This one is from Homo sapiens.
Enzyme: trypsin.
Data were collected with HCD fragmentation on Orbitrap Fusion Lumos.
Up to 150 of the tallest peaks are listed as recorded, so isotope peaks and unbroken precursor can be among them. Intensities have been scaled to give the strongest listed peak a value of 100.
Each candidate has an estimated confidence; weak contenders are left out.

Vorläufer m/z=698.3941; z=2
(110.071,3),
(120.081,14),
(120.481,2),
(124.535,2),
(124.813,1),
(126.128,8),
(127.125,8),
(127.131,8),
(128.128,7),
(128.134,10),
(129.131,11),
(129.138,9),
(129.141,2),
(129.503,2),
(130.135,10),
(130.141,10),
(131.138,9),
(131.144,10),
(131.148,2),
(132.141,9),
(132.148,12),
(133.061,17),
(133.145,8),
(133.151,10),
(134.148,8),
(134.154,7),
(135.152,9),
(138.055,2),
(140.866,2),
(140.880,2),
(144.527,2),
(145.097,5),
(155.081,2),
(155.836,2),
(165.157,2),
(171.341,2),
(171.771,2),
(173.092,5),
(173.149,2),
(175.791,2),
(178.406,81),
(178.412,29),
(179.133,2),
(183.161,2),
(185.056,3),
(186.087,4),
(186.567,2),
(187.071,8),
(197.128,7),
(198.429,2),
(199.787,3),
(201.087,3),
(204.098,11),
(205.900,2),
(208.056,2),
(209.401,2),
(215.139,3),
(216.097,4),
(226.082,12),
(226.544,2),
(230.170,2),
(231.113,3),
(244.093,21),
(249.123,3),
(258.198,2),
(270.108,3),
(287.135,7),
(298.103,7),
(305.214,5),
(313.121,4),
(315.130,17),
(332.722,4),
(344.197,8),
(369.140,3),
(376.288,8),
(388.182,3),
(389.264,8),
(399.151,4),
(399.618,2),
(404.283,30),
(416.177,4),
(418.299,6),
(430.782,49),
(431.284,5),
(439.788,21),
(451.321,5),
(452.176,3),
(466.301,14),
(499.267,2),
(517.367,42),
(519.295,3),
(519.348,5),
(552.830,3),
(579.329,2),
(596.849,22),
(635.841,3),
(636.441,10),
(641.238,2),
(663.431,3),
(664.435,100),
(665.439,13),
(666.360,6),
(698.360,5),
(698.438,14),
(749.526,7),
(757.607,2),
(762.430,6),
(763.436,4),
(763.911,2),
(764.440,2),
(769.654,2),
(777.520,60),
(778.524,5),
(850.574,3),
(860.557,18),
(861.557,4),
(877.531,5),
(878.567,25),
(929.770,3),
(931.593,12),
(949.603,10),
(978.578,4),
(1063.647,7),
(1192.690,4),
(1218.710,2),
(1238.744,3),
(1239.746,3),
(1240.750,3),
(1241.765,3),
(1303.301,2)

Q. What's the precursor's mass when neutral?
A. A neutral mass of 1394.774 Da follows from (m/z − 1.00728) × 2.

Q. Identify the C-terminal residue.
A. Asparagine, symbol N.

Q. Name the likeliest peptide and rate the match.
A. {"(+304.21)-VIFITANEAN": 0.99}

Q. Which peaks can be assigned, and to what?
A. b3 664.435, b4 777.520, b2 517.367, b1 404.283, b5 878.567, int. NE 244.093, b5-H2O 860.557, y3-H2O 315.130, Imm-F 120.081, b3 isotope 665.439, int. NE-H2O 226.082, reporter ion 132.148, b6-H2O 931.593, y2 204.098, reporter ion 129.131, b6 949.603, reporter ion 130.135, reporter ion 133.151, reporter ion 128.134, reporter ion 130.141, reporter ion 131.144, a3 636.441, reporter ion 132.141, reporter ion 131.138, reporter ion 129.138, reporter ion 135.152, reporter ion 134.148, reporter ion 133.145, a1 376.288, y2-NH3 187.071, reporter ion 126.128, reporter ion 127.131, reporter ion 127.125, a4 749.526, int. TAN 287.135, b7 1063.647, reporter ion 134.154, int. IT-H2O 197.128, reporter ion 128.128, b4 isotope 778.524, int. TA-CO 145.097, cleaved tag 305.214, int. TA 173.092, y2-H2O 186.087, int. TANE 416.177, b8 1192.690, b5-H2O isotope 861.557, int. NE-CO 216.097, int. IT 215.139, int. EA 201.087, a5 850.574, int. TA-H2O 155.081, reporter ion 131.148, reporter ion 129.141

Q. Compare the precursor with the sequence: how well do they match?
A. Calculation gives m/z 698.3938, hence an error of +0.4 ppm.

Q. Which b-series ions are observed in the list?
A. b1, b2, b3, b4, b5, b6, b7 and b8.

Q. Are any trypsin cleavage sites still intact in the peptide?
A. No missed sites.

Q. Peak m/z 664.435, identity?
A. m/z 664.435, ion b3, the first 3 residues (VIF), charge 1+.